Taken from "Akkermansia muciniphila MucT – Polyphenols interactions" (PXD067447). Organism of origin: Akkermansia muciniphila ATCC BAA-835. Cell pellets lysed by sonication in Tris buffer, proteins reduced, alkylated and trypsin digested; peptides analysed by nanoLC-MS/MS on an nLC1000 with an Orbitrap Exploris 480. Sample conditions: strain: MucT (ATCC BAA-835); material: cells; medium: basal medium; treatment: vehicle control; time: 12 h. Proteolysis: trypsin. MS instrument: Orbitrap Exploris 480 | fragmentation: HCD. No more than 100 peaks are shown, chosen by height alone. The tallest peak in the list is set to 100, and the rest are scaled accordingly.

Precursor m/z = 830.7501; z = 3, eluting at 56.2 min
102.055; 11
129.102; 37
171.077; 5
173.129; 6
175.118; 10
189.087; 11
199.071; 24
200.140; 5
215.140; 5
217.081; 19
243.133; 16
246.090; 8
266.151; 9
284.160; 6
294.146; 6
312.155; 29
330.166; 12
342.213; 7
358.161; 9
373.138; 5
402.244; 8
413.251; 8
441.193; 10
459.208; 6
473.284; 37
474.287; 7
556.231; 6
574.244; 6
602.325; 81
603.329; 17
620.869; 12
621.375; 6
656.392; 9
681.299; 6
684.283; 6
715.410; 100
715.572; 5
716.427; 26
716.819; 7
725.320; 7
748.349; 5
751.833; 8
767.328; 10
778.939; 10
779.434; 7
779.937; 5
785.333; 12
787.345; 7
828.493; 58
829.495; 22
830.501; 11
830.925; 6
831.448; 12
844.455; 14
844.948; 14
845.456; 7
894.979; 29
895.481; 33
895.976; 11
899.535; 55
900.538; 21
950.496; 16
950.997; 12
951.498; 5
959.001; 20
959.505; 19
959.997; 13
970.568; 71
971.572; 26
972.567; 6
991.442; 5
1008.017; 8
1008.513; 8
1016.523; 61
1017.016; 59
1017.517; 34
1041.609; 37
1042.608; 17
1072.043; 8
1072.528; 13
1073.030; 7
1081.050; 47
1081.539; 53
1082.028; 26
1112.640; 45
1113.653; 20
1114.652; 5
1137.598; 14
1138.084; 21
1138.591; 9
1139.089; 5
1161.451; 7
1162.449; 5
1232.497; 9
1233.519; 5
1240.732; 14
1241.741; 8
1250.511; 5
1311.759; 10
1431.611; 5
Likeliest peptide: ESLEDQTMNMAKAAAALIEANIR
Estimated probability: 99%
Modifications: none
Chemical formula: C103H176N30O37S2
Monoisotopic mass: 2489.2254 Da
Mass error: +1.2 ppm
Share of listed intensity explained: 77%
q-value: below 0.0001
Protein: L-fucose isomerase (fucI, B2UN39)
Residues: 23-45
Fragment ions:
715.410	y_6
602.325	y_5
970.568	y_9
1016.523	y_19^2
828.493	y_7
899.535	y_8
1081.050	y_20^2
1112.640	y_11
473.284	y_4
1041.609	y_10
895.481	y_17^2 13C
312.155	b_3-18
894.979	y_17^2
971.572	y_9 13C
199.071	b_2-18
829.495	y_7 13C
900.538	y_8 13C
1113.653	y_11 13C
959.001	y_18^2
959.505	y_18^2 13C
217.081	b_2
603.329	y_5 13C
1042.608	y_10 13C
950.496	y_18-17^2
243.133	int LE
844.455	y_16^2
1240.732	y_12
1137.598	y_21^2
1072.528	y_20-17^2
785.333	b_7-18
620.869	y_12^2
950.997	y_18-17^2 13C
330.166	b_3
895.976	y_17^2 13C2
189.087	a_2
102.055	a_1
830.501	y_7 13C2
1311.759	y_13
778.939	y_15^2
175.118	y_1
441.193	b_4-18
656.392	y_13^2
1232.497	b_11-18
358.161	int LED
1008.017	y_19-17^2
1241.741	y_12 13C
751.833	b_14-18^2
1008.513	y_19-17^2 13C
246.090	int MN
402.244	y_3
1072.043	y_20-18^2
779.434	y_15^2 13C
342.213	int AKAA
787.345	b_15-18^2
1161.451	b_10-18
716.819	b_13-17^2
1073.030	y_20-17^2 13C
725.320	b_13^2
474.287	y_4 13C
459.208	b_4
681.299	b_12-17^2
574.244	b_5
621.375	y_12^2 13C
972.567	y_9 13C2
684.283	b_6-18
556.231	b_5-18
200.140	int AK
779.937	y_15^2 13C2
215.140	int LE-28
1431.611	b_13-18
1162.449	b_10-18 13C
1250.511	b_11
373.138	int EDQ
1114.652	y_11 13C2
951.498	y_18-17^2 13C2